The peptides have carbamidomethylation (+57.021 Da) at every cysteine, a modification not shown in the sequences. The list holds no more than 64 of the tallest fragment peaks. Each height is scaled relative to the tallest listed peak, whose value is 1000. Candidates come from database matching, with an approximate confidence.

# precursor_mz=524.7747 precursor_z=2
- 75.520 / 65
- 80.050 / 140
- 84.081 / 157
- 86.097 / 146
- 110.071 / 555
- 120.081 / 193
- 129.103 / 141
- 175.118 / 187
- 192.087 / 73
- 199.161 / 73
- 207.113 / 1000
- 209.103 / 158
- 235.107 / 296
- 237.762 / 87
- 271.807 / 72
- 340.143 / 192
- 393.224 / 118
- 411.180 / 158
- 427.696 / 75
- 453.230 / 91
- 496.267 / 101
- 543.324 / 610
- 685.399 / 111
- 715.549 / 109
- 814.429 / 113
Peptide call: SFEAAPGTIR
Confidence in the match: 0.90
Other candidates: none
Modifications: none | Precursor error: -0.1 ppm | Intensity explained: 51% | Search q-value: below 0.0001 | From protein: Nucleoside diphosphate kinase (NVIE_029280, A0A060HUV7) | Protein's organism: Nitrososphaera viennensis | Measured neutral mass: 1047.535 Da | Order not shown by the fragments: S1-F2, P6-I9
Annotated peaks: 175.118 is y1; 543.324 is y5; 685.399 is y7; 235.107 is b2; 207.113 is a2; 86.097 is Imm-L/I; 120.081 is Imm-F

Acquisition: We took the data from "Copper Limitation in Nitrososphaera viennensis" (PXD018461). The sample was sourced from Nitrososphaera viennensis EN76. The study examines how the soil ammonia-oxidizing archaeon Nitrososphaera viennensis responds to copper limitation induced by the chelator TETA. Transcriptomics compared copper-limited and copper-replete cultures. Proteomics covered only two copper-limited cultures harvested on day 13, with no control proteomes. Sample details: strain: EN76; material: cells; treatment: copper limitation (TETA chelator); time: 13 days; extract: TRIzol protein extract. Digestion: trypsin. Instrument: Q Exactive Plus. Fragments with a clear isotope pattern were recalculated as singly charged ions.